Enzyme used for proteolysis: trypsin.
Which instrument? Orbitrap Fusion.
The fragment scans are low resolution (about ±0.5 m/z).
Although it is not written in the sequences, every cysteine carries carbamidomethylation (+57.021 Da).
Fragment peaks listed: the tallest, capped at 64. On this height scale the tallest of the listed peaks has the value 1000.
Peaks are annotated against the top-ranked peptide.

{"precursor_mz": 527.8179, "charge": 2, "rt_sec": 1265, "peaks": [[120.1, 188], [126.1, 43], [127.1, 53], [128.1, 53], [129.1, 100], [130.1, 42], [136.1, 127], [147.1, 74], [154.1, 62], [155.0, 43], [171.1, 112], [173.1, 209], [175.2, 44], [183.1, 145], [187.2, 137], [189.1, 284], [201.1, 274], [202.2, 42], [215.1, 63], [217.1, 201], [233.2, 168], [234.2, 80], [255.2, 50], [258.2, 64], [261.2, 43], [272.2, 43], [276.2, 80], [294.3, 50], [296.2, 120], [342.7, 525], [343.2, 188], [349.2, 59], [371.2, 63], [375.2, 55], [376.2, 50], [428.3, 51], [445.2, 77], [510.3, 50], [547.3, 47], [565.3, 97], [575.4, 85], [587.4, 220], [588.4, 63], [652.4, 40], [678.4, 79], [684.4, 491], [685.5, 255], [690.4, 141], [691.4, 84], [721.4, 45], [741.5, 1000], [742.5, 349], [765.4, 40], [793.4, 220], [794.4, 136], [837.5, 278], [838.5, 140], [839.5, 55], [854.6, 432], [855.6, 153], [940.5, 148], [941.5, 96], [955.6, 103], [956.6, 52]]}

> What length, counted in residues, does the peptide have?
The peptide is 10 residues long.

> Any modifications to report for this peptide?
No, there is none to report.

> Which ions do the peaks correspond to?
741.5 [y7], 342.7 [y6++], 684.4 [y6], 854.6 [y8], 742.5 [y7 M+1], 837.5 [y8-NH3], 201.1 [b2], 685.5 [y6 M+1], 587.4 [y5], 173.1 [a2], 855.6 [y8 M+1], 183.1 [b2-H2O], 838.5 [y8-NH3 M+1], 296.2 [b3-H2O], 955.6 [y9], 565.3 [b6], 276.2 [y2], 258.2 [y2-H2O], 588.4 [y5 M+1], 956.6 [y9 M+1], 294.3 [y5++], 547.3 [b6-H2O], 175.2 [y1]

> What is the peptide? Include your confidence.
VTIGPPTLTR
Estimated probability: 99%

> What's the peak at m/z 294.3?
Peak at m/z 294.3, assigned y5++: the last 5 residues (PTLTR), charge 2+.

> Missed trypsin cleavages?
Zero.